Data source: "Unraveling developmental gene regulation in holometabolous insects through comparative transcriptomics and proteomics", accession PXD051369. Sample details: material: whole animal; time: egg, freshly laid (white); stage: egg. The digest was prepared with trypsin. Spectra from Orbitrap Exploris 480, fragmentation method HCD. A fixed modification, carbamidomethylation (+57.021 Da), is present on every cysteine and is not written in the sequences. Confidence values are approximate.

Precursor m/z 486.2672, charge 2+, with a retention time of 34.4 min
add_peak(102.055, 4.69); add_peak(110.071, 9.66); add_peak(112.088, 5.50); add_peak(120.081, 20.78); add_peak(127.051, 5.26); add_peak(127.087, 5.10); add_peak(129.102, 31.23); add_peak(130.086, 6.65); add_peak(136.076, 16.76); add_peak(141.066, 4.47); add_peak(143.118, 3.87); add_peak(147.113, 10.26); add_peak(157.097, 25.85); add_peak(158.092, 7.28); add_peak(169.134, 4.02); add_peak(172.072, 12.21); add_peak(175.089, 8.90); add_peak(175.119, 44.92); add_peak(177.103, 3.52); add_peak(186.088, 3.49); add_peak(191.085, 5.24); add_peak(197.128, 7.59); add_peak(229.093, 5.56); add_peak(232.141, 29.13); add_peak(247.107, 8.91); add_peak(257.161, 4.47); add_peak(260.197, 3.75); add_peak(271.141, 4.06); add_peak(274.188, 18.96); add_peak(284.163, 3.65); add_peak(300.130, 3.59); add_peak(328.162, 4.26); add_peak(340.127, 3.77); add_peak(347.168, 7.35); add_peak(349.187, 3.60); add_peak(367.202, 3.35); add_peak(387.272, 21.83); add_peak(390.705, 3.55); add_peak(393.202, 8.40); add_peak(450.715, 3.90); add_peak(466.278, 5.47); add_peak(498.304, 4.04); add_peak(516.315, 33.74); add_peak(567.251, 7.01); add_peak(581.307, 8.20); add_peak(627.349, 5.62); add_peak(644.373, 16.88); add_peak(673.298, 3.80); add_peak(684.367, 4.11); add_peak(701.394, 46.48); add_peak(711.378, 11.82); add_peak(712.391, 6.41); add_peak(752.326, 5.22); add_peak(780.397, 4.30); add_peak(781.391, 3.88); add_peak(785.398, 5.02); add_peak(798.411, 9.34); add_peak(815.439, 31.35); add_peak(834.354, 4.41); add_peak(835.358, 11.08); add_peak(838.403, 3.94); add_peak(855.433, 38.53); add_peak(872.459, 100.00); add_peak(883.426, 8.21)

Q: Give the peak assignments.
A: y_8 at 872.459; y_6 at 701.394; y_1 at 175.119; y_8-17 at 855.433; y_4 at 516.315; y_7 at 815.439; a_2 at 129.102; b_2 at 157.097; y_3 at 387.272; y_2 at 274.188; y_5 at 644.373; internal-GN at 172.072; y_7-17 at 798.411; y_1-17 at 158.092; b_6-18 at 567.251; y_5-17 at 627.349; internal-GNG at 229.093; imm. R-17 at 112.088; imm. E at 102.055; y_2-17 at 257.161; b_4 at 328.162; y_6-17 at 684.367; b_3 at 271.141; y_4-18 at 498.304; internal-NGQ at 300.130; internal-GQ at 186.088

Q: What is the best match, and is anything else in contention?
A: VGNGQEIVR (0.99)

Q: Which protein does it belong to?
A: Low molecular mass lipoprotein PBMHPC-23 (P09338), residues 89 to 97; it is shared, with other genes numbering 2.